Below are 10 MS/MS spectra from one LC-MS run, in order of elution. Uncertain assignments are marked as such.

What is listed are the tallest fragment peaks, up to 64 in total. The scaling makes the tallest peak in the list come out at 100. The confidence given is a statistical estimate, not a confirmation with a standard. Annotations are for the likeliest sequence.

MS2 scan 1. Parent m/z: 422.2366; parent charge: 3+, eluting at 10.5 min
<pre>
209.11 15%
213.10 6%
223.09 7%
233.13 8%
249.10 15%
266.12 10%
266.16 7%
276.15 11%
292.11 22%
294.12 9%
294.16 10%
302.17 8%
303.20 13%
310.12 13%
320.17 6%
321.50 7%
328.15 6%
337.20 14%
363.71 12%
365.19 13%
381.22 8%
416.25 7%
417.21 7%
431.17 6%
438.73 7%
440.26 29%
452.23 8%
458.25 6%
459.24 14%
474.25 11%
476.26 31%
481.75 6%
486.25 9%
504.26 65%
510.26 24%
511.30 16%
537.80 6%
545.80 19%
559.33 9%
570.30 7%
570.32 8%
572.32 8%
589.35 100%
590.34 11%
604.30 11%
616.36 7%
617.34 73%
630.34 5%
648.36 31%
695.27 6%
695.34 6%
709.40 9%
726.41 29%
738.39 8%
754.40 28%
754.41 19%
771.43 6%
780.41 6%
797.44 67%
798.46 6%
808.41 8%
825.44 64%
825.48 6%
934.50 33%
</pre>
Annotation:
| m/z | ion |
|---|---|
| 303.20 | y3 +GVK |
| 440.26 | y4 +H |
| 511.30 | y5 +A |
| 648.36 | y6 +H |
| 504.26 | b4 |
| 617.34 | b5 +I |
| 754.40 | b6 +H |
| 825.44 | b7 +A |
| 481.75 | b8²⁺ +H |
| 510.26 | b9²⁺ +G |
| 545.80 | y10-H2O²⁺ |
| 486.25 | b4-H2O |
| 808.41 | b7-NH3 |
| 476.26 | a4 |
| 589.35 | a5 |
| 726.41 | a6 |
| 797.44 | a7 |
| 266.12 | int. AHG |
| 294.16 | int. HGV |
| 365.19 | int. AHGV |
Likeliest peptide: RPYSIHAHGVK [0.99]
Chemical formula: C57H89N19O14 | Theoretical neutral mass: 1263.6836 Da | Matched intensity: 61% | Neutral mass: 1263.688 Da

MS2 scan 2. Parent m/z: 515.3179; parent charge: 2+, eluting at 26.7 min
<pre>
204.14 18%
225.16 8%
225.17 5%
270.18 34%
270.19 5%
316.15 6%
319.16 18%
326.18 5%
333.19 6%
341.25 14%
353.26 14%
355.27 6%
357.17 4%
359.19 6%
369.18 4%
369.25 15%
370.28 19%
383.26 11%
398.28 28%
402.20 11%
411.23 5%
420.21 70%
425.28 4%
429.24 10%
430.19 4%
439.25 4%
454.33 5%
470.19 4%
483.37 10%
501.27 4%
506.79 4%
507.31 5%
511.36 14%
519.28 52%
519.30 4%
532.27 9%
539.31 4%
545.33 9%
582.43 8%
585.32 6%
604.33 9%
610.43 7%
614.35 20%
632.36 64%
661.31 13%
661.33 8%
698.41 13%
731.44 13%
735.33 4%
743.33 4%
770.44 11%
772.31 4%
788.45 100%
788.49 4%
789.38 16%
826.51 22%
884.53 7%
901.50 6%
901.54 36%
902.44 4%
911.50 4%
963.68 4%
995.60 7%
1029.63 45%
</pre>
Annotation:
| m/z | ion |
|---|---|
| 319.16 | y3 +DGK |
| 420.21 | y4 +T |
| 519.28 | y5 +V |
| 632.36 | y6 +L |
| 731.44 | y7 +V |
| 788.45 | y8 +G |
| 901.54 | y9 +I |
| 398.28 | b4 |
| 511.36 | b5 +L |
| 610.43 | b6 +V |
| 826.51 | b8 +TD |
| 402.20 | y4-H2O |
| 501.27 | y5-H2O |
| 614.35 | y6-H2O |
| 770.44 | y8-H2O |
| 225.16 | b2-NH3 |
| 370.28 | a4 |
| 483.37 | a5 |
| 582.43 | a6 |
| 1029.63 | p |
| 270.18 | int. IGV |
| 316.15 | int. VTD |
| 369.25 | int. GVLV |
| 383.26 | int. IGVL |
Likeliest peptide: KIGVLVTDGK [0.99]
Chemical formula: C46H84N12O14 | Theoretical neutral mass: 1028.6230 Da | Matched intensity: 70% | Neutral mass: 1028.621 Da

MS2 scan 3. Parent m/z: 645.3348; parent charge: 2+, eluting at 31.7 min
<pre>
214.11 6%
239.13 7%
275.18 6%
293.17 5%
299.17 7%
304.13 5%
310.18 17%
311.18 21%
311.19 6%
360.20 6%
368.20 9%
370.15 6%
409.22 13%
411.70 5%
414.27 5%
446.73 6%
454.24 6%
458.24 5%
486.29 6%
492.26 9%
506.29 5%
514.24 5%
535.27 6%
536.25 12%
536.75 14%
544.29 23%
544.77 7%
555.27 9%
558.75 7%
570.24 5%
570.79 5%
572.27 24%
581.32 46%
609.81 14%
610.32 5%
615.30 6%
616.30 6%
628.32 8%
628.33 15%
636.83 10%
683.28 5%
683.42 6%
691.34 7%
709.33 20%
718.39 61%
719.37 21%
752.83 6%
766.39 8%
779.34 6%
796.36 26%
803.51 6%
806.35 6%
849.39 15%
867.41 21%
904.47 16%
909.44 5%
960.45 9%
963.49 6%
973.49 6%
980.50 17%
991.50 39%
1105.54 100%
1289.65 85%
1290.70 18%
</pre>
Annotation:
| m/z | ion |
|---|---|
| 310.18 | y2 +YK |
| 581.32 | y5 +GTI |
| 718.39 | y6 +H |
| 904.47 | y7 +W |
| 991.50 | y8 +S |
| 1105.54 | y9 +N |
| 609.81 | y10²⁺ +L |
| 299.17 | b3 +ALN |
| 572.27 | b5 +SW |
| 709.33 | b6 +H |
| 867.41 | b8 +GT |
| 980.50 | b9 +I |
| 506.29 | y4-H2O |
| 973.49 | y8-H2O |
| 368.20 | b4-H2O |
| 691.34 | b6-H2O |
| 849.39 | b8-H2O |
| 544.29 | a5 |
| 636.83 | p-NH3²⁺ |
| 1289.65 | p |
| 409.22 | int. HGTI |
Likeliest peptide: ALNSWHGTIYK [0.99]
Chemical formula: C60H88N16O16 | Theoretical neutral mass: 1288.6564 Da | Matched intensity: 61% | Neutral mass: 1288.655 Da

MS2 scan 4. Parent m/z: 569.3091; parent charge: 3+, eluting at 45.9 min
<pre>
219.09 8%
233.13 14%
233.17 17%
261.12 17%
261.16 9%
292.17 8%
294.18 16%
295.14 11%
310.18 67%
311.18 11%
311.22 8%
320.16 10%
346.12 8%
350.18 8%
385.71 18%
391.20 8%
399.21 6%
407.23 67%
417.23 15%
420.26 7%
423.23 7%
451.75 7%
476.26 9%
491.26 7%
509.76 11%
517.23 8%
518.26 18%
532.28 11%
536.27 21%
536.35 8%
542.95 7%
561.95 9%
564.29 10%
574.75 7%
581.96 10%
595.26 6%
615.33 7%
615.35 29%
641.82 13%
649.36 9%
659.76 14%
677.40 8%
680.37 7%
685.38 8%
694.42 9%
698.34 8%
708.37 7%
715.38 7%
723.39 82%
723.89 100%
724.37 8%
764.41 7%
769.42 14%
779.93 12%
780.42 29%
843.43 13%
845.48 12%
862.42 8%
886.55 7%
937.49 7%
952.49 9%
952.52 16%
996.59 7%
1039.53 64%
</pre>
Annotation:
| m/z | ion |
|---|---|
| 310.18 | y2 +YK |
| 407.23 | y3 +P |
| 536.27 | y4 +E |
| 649.36 | y5 +L |
| 845.48 | y7 +PV |
| 615.35 | y10²⁺ +EVR |
| 723.39 | y12²⁺ +SE |
| 779.93 | y13²⁺ +L |
| 261.16 | b2 +FL |
| 292.17 | y2-H2O |
| 518.26 | y4-H2O |
| 843.43 | b7-H2O |
| 233.17 | a2 |
| 723.89 | y12²⁺ M+1 |
Likeliest peptide: FLSEEVRPVLEPYK [0.99]
Chemical formula: C80H124N18O23 | Theoretical neutral mass: 1704.9087 Da | Matched intensity: 46% | Neutral mass: 1704.905 Da

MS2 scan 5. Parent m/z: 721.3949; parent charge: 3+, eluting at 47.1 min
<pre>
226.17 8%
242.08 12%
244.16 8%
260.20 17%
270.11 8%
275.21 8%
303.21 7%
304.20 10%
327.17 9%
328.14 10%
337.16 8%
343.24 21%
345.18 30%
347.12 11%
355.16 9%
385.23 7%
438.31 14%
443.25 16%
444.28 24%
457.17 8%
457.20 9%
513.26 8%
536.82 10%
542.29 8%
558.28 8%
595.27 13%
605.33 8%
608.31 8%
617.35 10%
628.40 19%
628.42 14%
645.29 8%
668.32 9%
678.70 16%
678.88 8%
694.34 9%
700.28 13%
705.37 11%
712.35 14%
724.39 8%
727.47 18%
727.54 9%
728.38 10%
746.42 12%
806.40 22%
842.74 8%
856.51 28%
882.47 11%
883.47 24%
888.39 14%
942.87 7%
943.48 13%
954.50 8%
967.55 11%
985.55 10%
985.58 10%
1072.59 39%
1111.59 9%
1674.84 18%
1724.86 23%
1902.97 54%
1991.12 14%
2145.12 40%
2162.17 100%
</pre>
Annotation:
| m/z | ion |
|---|---|
| 260.20 | y2 +LK |
| 617.35 | y5 +EID |
| 882.47 | y7 +HQ |
| 806.40 | y14²⁺ |
| 1724.86 | y15 +L |
| 678.70 | y18³⁺ +PLV |
| 438.31 | b4 |
| 883.47 | b8 |
| 605.33 | b11²⁺ +LNV |
| 1674.84 | b15 |
| 1902.97 | b17 +ID |
| 728.38 | y6-NH3 |
| 943.48 | b17-NH3²⁺ |
| 2162.17 | p |
Likeliest peptide: KPLVLC(+57.02)GDLNVAHQEIDLK [0.90]
Chemical formula: C95H160N26O29S | Theoretical neutral mass: 2161.1565 Da | Matched intensity: 35% | Neutral mass: 2161.163 Da

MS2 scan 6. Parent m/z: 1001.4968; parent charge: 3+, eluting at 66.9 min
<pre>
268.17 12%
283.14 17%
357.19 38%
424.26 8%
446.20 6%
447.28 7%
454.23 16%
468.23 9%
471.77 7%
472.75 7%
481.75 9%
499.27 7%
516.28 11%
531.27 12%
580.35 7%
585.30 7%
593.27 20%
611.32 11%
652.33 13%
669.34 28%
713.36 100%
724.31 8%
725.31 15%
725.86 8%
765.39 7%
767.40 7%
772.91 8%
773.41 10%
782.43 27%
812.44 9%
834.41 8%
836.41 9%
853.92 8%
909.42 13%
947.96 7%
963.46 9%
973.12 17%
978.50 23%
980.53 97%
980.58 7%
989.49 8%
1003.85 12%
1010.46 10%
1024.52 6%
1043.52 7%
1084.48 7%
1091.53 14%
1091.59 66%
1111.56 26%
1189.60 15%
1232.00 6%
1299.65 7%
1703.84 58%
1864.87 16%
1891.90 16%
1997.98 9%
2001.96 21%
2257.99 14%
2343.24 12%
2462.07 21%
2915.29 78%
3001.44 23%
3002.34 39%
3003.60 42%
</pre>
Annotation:
| m/z | ion |
|---|---|
| 713.36 | y6 |
| 357.19 | y6²⁺ |
| 812.44 | y7 +V |
| 980.53 | y9 +PA |
| 1111.56 | y10 +M |
| 1703.84 | y16 |
| 669.34 | b7 |
| 782.43 | b8 +I |
| 1024.52 | b10 +NQ |
| 1299.65 | b12 +FQ |
| 1891.90 | b18 |
| 765.39 | b8-NH3 |
| 268.17 | int. PAV |
| 283.14 | int. PAN |
| 580.35 | int. PANAII |
| 593.27 | int. PAGGYF |
Likeliest peptide: AMPANAIINQFQPAGGYFMPAVPQAQNR [0.90]
Chemical formula: C134H204N38O37S2 | Theoretical neutral mass: 3001.4691 Da | Matched intensity: 40% | Neutral mass: 3001.469 Da

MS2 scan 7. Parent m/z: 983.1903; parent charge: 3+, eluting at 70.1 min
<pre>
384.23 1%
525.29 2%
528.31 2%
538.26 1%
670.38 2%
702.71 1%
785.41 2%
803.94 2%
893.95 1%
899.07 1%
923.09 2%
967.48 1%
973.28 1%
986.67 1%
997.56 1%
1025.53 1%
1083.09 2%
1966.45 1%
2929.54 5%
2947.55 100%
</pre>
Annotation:
| m/z | ion |
|---|---|
| 528.31 | y5 |
| 670.38 | y7 +AA |
| 785.41 | y8 +D |
| 997.56 | y10 +VL |
| 525.29 | b11²⁺ |
| 1025.53 | b20²⁺ |
| 967.48 | b19-NH3²⁺ |
| 2947.55 | p |
Likeliest peptide: GVAGAHGLIC(+57.02)LLSDKIDTEVLDAAGPNLK [0.50]; or GVAGAHGLLC(+57.02)LLSDKIDTEVLDAAGPNLK [0.05]
Mass alone cannot separate the I and L versions.
Neutral mass: 2946.549 Da

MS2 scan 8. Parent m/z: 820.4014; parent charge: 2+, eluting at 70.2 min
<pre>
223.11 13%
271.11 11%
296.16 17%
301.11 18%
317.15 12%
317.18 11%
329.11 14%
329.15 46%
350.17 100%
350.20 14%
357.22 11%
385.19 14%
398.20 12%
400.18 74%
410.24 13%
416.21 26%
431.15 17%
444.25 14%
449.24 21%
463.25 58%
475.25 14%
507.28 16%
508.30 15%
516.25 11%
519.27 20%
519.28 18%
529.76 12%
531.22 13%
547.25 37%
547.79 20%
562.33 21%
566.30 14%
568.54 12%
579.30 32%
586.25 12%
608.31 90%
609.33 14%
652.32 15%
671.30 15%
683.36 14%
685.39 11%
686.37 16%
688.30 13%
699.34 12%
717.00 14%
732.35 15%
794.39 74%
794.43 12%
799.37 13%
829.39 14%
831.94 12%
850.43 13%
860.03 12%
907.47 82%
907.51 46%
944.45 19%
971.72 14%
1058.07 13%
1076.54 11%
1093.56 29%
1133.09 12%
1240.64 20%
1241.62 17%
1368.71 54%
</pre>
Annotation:
| m/z | ion |
|---|---|
| 507.28 | y4 |
| 608.31 | y5 +T |
| 794.39 | y6 +W |
| 907.47 | y7 +L |
| 1093.56 | y8 +W |
| 1240.64 | y9 +F |
| 400.18 | b4 |
| 547.25 | b5 +F |
| 1076.54 | y8-NH3 |
| 829.39 | b7-NH3 |
| 301.11 | int. DNA |
Likeliest peptide: VDNAFWLWTFQGR [0.99]
Chemical formula: C79H106N20O19 | Theoretical neutral mass: 1638.7943 Da | Matched intensity: 31% | Neutral mass: 1638.788 Da

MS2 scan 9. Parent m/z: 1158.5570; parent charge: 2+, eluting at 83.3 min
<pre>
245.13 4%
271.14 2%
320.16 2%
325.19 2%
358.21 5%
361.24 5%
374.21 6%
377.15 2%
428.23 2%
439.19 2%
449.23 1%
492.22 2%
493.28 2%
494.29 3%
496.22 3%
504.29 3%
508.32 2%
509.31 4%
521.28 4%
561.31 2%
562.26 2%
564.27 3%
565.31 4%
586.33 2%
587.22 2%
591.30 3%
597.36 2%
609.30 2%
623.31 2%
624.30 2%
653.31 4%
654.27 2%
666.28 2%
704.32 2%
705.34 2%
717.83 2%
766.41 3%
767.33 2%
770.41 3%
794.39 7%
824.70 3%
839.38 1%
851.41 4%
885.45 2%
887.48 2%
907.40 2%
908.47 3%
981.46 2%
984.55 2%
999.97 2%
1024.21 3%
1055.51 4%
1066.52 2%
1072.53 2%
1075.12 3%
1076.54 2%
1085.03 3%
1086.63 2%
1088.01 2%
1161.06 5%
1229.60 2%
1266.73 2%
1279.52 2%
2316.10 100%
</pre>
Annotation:
| m/z | ion |
|---|---|
| 361.24 | y3 +LTK |
| 508.32 | y4 +F |
| 770.41 | y6 +FD |
| 1085.03 | y18²⁺ |
| 358.21 | b3 +FPL |
| 521.28 | b4 +Y |
| 794.39 | b6 +C(+57.02)L |
| 851.41 | b7 +G |
| 1055.51 | b9 +FG |
| 493.28 | a4 |
| 2316.10 | p |
Likeliest peptide: FPLYC(+57.02)LGFGYDVNFDFLTK [0.90]
Chemical formula: C113H154N22O29S | Theoretical neutral mass: 2315.0973 Da | Matched intensity: 52% | Neutral mass: 2315.099 Da

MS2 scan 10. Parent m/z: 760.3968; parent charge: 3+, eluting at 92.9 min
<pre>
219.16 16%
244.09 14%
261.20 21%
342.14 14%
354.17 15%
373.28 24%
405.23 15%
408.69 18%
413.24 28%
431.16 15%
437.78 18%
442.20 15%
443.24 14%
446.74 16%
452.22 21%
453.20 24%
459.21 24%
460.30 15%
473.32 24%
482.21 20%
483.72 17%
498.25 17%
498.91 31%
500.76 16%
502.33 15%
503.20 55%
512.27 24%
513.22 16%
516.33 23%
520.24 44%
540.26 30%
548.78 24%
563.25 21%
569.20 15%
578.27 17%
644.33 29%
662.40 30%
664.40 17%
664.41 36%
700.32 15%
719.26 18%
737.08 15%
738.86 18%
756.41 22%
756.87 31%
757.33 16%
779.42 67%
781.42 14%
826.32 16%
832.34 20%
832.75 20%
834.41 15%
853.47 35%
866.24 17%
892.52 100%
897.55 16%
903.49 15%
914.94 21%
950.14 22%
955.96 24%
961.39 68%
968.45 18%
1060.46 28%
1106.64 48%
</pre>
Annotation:
| m/z | ion |
|---|---|
| 373.28 | y3 +LIK |
| 664.40 | y5 +QY |
| 779.42 | y6 +D |
| 892.52 | y7 +L |
| 1106.64 | y9 +TL |
| 459.21 | b4 |
| 961.39 | b8 |
| 1060.46 | b9 +V |
| 354.17 | b3-H2O |
| 540.26 | b5-H2O |
| 520.24 | int. LDQY |
Likeliest peptide: ELESVC(+57.02)QDVLTLLDQYLIK [0.90]
Chemical formula: C101H167N23O34S | Theoretical neutral mass: 2278.1767 Da | Matched intensity: 30% | Neutral mass: 2278.169 Da

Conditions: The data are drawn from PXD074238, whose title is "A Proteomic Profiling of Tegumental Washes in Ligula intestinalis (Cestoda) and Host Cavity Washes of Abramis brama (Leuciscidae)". The study characterises the host–parasite interface between Ligula intestinalis plerocercoids and their fish host, the common bream. Proteomes of tegumental washes from the parasite surface and of body cavity washes from infected and uninfected bream were compared, with each sample run in duplicate. The sample: extract: PBS wash with protease inhibitors. Digested with trypsin. MS instrument: timsTOF Pro.